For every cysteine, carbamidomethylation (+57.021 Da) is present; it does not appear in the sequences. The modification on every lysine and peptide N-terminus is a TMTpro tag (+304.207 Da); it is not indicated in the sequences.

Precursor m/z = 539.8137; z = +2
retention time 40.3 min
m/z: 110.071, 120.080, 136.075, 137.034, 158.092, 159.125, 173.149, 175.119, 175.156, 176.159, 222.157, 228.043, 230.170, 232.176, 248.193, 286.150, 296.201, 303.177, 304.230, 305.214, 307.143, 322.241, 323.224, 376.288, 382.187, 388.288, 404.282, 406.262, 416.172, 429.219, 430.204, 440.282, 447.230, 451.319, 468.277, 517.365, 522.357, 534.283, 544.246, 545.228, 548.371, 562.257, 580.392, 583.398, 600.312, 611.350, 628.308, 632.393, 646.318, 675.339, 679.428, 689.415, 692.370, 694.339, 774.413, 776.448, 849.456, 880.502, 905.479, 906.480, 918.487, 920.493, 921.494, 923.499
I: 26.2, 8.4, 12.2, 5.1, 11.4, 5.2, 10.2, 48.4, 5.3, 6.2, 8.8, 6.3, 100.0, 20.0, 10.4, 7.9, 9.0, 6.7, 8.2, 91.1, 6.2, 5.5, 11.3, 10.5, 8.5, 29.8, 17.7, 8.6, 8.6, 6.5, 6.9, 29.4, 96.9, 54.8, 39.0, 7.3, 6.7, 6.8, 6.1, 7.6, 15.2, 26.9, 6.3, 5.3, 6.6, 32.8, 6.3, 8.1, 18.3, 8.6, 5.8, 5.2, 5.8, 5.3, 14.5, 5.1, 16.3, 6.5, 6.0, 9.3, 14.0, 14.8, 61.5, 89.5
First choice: VLN[Deamidated]GSQR
Assignment confidence: firm, 99%
Modified residues: deamidation on N3; Monoisotopic mass: 1077.6103 Da; Protein: Prolyl 3-hydroxylase 1 (P3h1, Q3V1T4); Protein's organism: Mus musculus; Measured neutral mass: 1077.613 Da
Matched peaks:
447.230 y4
305.214 intact tag
175.119 y1
562.257 y5
404.282 b1
158.092 y1-NH3
376.288 a1
675.339 y6
632.393 b3
286.150 y2-NH3
545.228 y5-NH3
517.365 b2
430.204 y4-NH3
303.177 y2
429.219 y4-H2O
544.246 y5-H2O
689.415 b4
776.448 b5

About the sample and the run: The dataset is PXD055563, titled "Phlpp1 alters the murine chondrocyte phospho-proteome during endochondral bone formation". The sample was prepared from Mus musculus. Conditions of this sample: material: chondrocytes; extract: total protein (unenriched); fraction: 01. Digestion: trypsin. MS instrument: Orbitrap Fusion Lumos.